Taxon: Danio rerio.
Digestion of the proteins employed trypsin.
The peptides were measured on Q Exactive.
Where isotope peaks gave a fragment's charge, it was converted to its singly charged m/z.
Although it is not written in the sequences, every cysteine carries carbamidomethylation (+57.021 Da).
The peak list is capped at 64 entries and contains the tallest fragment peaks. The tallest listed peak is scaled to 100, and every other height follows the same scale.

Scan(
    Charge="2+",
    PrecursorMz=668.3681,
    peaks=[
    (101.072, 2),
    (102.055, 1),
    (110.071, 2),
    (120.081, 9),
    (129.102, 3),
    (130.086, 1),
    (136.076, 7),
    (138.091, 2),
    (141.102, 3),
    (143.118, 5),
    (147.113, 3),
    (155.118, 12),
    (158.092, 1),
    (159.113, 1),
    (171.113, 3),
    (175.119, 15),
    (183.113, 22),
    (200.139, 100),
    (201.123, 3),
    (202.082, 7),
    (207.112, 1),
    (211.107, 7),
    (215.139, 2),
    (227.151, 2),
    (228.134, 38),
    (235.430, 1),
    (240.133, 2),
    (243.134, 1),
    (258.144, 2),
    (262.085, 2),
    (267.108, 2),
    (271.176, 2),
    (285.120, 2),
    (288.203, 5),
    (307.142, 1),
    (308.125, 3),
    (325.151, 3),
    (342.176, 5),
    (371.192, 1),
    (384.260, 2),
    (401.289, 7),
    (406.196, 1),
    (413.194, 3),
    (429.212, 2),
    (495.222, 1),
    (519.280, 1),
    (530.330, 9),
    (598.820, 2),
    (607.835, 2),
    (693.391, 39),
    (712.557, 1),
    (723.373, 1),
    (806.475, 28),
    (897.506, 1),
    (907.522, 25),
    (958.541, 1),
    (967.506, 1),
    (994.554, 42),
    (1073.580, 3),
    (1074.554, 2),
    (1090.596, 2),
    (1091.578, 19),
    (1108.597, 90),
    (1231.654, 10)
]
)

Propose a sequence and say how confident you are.
NLNSTLYELLR (99%)

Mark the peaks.
m/z 175.119: y1 +R
m/z 288.203: y2 +L
m/z 401.289: y3 +L
m/z 530.330: y4 +E
m/z 693.391: y5 +Y
m/z 806.475: y6 +L
m/z 907.522: y7 +T
m/z 994.554: y8 +S
m/z 1108.597: y9 +N
m/z 228.134: b2 +NL
m/z 342.176: b3 +N
m/z 429.212: b4 +S
m/z 158.092: y1-17
m/z 271.176: y2-17
m/z 384.260: y3-17
m/z 1090.596: y9-18
m/z 1091.578: y9-17
m/z 211.107: b2-17
m/z 325.151: b3-17
m/z 200.139: a2
m/z 202.082: int(NS)
m/z 215.139: int(TL)
m/z 243.134: int(EL)
m/z 406.196: int(LYE)
m/z 519.280: int(LYEL)
m/z 102.055: immonium E
m/z 136.076: immonium Y

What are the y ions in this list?
y1, y2, y3, y4, y5, y6, y7, y8 and y9.

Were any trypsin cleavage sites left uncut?
Zero.

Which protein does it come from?
Delta-1-pyrroline-5-carboxylate synthase (aldh18a1, A0A8M3B4R7), residues 205 to 215.

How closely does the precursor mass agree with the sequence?
From the calculated m/z, 668.3670, an error of +1.7 ppm follows.